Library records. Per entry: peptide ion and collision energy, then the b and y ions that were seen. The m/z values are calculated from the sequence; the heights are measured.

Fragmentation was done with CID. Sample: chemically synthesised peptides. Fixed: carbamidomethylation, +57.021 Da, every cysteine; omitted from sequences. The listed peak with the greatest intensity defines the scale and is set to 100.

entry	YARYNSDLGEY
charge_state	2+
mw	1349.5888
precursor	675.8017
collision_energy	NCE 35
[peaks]
311.124 (3) y2
368.145 (8) y3
391.209 (5) b3
435.691 (3) b7^2+
481.229 (8) y4
492.233 (4) b8^2+
520.743 (6) b9^2+
554.272 (5) b4
585.265 (100) b10^2+
594.270 (3) y10^2+
596.256 (2) y5
668.315 (8) b5
755.347 (6) b6
797.331 (2) y7
870.374 (18) b7
960.395 (3) y8
983.458 (42) b8
1040.480 (16) b9
1116.496 (2) y9
1169.522 (18) b10

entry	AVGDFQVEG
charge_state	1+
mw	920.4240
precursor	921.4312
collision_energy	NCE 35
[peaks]
343.161 (2) b4
432.209 (6) y4
490.230 (7) b5
579.277 (5) y5
618.288 (40) b6
717.357 (100) b7
751.326 (8) y7
846.399 (77) b8

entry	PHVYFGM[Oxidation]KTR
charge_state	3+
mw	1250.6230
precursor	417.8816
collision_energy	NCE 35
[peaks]
175.119 (3) y1
202.634 (1) y3^2+
235.119 (70) b2
276.167 (9) y2
304.663 (4) y5^2+
334.187 (5) b3
351.174 (1) b6^2+
378.197 (12) y6^2+
404.262 (8) y3
459.729 (31) y7^2+
488.739 (2) b8^2+
497.251 (4) b4
509.263 (100) y8^2+
539.263 (1) b9^2+
551.297 (3) y4
577.792 (33) y9^2+
608.318 (6) y5
644.319 (2) b5
701.341 (5) b6
755.387 (4) y6
918.450 (3) y7

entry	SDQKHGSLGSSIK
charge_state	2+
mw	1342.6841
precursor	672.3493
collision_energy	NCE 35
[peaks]
331.125 (5) b3
347.229 (3) y3
427.212 (9) b8^2+
434.261 (3) y4
443.243 (10) y9^2+
459.220 (3) b4
491.282 (9) y5
507.291 (7) y10^2+
571.320 (41) y11^2+
596.279 (2) b5
599.297 (12) b12^2+
604.366 (3) y6
628.833 (5) y12^2+
653.300 (5) b6
691.398 (9) y7
740.332 (3) b7
748.420 (48) y8
853.416 (7) b8
885.479 (100) y9
910.438 (3) b9
997.470 (3) b10
1013.574 (9) y10
1084.502 (3) b11
1197.586 (7) b12

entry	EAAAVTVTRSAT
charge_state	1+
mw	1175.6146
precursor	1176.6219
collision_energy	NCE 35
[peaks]
343.161 (2) b4
434.236 (2) y4
442.230 (5) b5
535.283 (5) y5
543.277 (6) b6
634.352 (7) y6
642.346 (4) b7
735.400 (6) y7
743.393 (2) b8
834.468 (6) y8
899.495 (48) b9
905.505 (10) y9
976.542 (7) y10
986.527 (21) b10
1047.579 (100) y11
1057.564 (53) b11

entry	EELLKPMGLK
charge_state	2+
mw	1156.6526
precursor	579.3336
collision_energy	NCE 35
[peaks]
259.092 (15) b2
372.177 (23) b3
450.291 (85) y8^2+
485.261 (8) b4
506.281 (15) b9^2+
514.812 (46) y9^2+
545.312 (100) y5
673.407 (77) y6
786.491 (54) y7
899.575 (31) y8
1011.554 (15) b9

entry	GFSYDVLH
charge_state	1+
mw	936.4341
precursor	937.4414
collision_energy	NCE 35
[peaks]
269.161 (7) y2
292.129 (2) b3
368.229 (19) y3
455.193 (5) b4
483.256 (8) y4
570.219 (15) b5
646.320 (12) y5
669.288 (47) b6
733.352 (28) y6
782.372 (100) b7
880.420 (6) y7

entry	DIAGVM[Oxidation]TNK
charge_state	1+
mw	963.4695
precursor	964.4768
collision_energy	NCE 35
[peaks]
300.155 (2) b3
357.177 (9) b4
362.203 (16) y3
456.245 (22) b5
509.239 (48) y4
603.281 (12) b6
608.307 (12) y5
665.329 (44) y6
704.328 (13) b7
736.366 (81) y7
818.371 (8) b8
849.450 (100) y8

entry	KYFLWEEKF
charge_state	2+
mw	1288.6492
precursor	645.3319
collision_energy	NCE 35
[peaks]
276.637 (3) y4^2+
292.166 (13) b2
294.181 (19) y2
369.676 (3) y5^2+
423.224 (36) y3
426.219 (1) y6^2+
434.224 (1) b6^2+
439.234 (13) b3
498.745 (8) b7^2+
499.753 (2) y7^2+
552.318 (68) b4
562.792 (13) b8^2+
581.284 (3) y8^2+
738.397 (100) b5
851.430 (27) y6
867.440 (65) b6
996.483 (80) b7
998.498 (57) y7
1124.578 (26) b8
1161.562 (80) y8

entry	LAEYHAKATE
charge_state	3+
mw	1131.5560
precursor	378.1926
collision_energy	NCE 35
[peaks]
148.060 (1) y1
185.128 (7) b2
307.650 (2) b5^2+
328.672 (3) y6^2+
343.169 (4) b6^2+
410.203 (7) y7^2+
442.735 (2) b8^2+
474.725 (30) y8^2+
477.234 (2) b4
493.259 (2) b9^2+
510.243 (100) y9^2+
519.277 (3) y5
656.336 (1) y6

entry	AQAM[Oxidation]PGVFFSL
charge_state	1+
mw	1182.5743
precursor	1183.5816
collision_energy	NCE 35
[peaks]
418.175 (1) b4
513.271 (1) y4
572.250 (1) b6
671.318 (16) b7
766.413 (100) y7
818.387 (15) b8
913.449 (10) y8
965.455 (23) b9
984.486 (8) y9
1052.487 (16) b10

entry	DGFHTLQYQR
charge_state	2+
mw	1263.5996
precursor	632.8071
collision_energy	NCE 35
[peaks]
303.178 (3) y2
457.183 (15) b4
466.241 (17) y3
473.249 (43) y7^2+
546.783 (5) y8^2+
558.231 (15) b5
575.294 (100) y9^2+
594.299 (24) y4
671.315 (7) b6
707.383 (32) y5
799.373 (9) b7
808.431 (54) y6
945.490 (12) y7
962.437 (3) b8
1090.495 (5) b9

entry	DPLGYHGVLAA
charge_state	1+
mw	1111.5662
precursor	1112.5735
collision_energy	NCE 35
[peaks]
567.325 (7) y6
683.315 (11) b6
730.388 (2) y7
740.336 (7) b7
787.410 (18) y8
839.405 (28) b8
900.494 (8) y9
952.489 (37) b9
997.547 (100) y10
1023.526 (49) b10